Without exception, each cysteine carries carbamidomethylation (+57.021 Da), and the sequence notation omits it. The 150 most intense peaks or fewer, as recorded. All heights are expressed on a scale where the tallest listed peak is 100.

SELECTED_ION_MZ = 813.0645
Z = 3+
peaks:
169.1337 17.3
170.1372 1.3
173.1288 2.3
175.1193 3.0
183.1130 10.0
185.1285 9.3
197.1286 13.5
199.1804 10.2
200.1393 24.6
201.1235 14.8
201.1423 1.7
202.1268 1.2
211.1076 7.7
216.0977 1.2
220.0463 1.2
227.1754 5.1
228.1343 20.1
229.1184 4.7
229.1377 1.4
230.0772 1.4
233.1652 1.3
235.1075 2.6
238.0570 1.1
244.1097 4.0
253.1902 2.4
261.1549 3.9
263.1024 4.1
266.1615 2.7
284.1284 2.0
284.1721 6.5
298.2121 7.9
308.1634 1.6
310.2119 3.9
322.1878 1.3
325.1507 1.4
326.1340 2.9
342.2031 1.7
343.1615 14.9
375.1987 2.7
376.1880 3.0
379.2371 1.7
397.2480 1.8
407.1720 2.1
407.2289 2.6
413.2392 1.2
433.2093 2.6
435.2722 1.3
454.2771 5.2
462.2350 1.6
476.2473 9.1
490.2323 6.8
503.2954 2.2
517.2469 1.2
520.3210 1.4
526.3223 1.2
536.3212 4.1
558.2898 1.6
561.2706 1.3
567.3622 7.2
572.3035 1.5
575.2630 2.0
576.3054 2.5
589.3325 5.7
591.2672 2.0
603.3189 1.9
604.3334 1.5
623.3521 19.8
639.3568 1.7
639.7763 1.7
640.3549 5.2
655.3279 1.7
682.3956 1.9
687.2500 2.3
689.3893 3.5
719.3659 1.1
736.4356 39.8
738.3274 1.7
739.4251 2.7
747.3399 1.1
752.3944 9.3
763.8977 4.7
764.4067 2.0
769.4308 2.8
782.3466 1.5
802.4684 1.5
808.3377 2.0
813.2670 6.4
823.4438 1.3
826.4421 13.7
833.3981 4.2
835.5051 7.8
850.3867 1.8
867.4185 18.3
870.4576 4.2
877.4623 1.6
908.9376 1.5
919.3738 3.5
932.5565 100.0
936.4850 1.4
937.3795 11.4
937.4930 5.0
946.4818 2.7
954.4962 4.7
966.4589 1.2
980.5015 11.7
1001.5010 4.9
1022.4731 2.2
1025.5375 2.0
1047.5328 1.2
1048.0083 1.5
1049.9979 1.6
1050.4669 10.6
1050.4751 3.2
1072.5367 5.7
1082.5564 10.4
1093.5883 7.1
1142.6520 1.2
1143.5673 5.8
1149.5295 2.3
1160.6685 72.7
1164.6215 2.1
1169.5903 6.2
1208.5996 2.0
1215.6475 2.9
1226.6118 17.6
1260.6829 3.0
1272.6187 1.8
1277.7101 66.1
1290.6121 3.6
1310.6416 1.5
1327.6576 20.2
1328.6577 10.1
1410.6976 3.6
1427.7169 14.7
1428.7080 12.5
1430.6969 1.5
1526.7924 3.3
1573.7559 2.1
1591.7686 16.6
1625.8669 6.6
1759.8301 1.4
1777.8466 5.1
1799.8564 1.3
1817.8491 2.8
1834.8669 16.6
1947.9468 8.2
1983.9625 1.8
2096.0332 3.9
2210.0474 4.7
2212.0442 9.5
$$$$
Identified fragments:
a2 200.1393
a2 13C 201.1423
b2-NH3 211.1076
int. SGA 216.0977
b2 228.1343
b2 13C 229.1377
y2-H2O 266.1615
y2 284.1721
b3-H2O 325.1507
b3-NH3 326.1340
b3 343.1615
int. LDF 376.1880
int. GWY 407.1720
int. DFLG 433.2093
y4 454.2771
a4 462.2350
b4 490.2323
y5 567.3622
b5 603.3189
y14-H2O++ 655.3279
y6 682.3956
y7-NH3 752.3944
y8 826.4421
y18-H2O++ 908.9376
y9-H2O 936.4850
y9 954.4962
y10 1025.5375
y20++ 1048.0083
y11 1082.5564
y12 1169.5903
y13-H2O 1208.5996
y13 1226.6118
y14-NH3 1310.6416
y14 1327.6576
y14 13C 1328.6577
y15-H2O 1410.6976
y16-H2O 1573.7559
y16 1591.7686
y17-H2O 1759.8301
y17 1777.8466
y18-NH3 1817.8491
y18 1834.8669
y19 1947.9468
y21 2210.0474
Interpretation: NLDFLGWYTTGSGAQGSDLGIHK (prob. 0.99)
PTMs: none; Molecular formula: C109H161N29O35; Theoretical neutral mass: 2436.1710 Da; Mass error: +0.3 ppm; Matched intensity: 28%; Backbone bonds with an ion: 17 of 22; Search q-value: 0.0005; From protein: COP9 signalosome complex subunit 6 (NEMVEDRAFT_v1g122914, A7SLN0); Protein's organism: Nematostella vectensis; Neutral mass: 2436.172 Da; Order not fixed by the main ion series: N1-L2, Y8-T9, G16-S17, G20-I21, H22-K23

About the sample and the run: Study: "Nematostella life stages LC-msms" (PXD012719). Species sampled: Nematostella vectensis. Protease: trypsin. Spectrometer: Q Exactive. Where isotope peaks gave a fragment's charge, it was converted to its singly charged m/z.